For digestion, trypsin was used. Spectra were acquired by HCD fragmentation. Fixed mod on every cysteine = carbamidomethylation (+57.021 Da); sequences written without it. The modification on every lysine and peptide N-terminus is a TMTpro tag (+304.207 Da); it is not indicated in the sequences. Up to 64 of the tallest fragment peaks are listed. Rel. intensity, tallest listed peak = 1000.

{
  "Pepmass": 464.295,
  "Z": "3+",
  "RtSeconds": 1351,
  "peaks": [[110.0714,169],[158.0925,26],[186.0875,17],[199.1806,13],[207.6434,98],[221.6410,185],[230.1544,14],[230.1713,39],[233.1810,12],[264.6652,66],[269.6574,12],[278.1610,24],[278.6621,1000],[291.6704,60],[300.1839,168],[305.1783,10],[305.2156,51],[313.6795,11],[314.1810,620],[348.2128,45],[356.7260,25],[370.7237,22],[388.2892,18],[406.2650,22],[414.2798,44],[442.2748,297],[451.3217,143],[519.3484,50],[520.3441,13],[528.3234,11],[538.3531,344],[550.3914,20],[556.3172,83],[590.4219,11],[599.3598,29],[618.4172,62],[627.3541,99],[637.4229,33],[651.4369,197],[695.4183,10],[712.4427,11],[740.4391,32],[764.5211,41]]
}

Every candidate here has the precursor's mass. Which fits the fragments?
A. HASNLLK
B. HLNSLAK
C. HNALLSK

C
Match counts for b and y ions: 3 for A, 3 for B and 12 for C.

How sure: 99%
Interpreted peaks:
| m/z | ion |
|---|---|
| 451.32 | y1 +K |
| 538.35 | y2 +S |
| 651.44 | y3 +L |
| 764.52 | y4 +L |
| 442.27 | b1 +H |
| 221.64 | b1 2+ |
| 556.32 | b2 +N |
| 278.66 | b2 2+ |
| 627.35 | b3 +A |
| 314.18 | b3 2+ |
| 740.44 | b4 +L |
| 370.72 | b4 2+ |
| 520.34 | y2-H2O |
| 269.66 | b2-H2O 2+ |
| 305.18 | b3-H2O 2+ |
| 414.28 | a1 |
| 528.32 | a2 |
| 599.36 | a3 |
| 712.44 | a4 |
| 158.09 | internal NA-CO |
| 186.09 | internal NA |
| 110.07 | imm H |
| 305.22 | cleaved tag |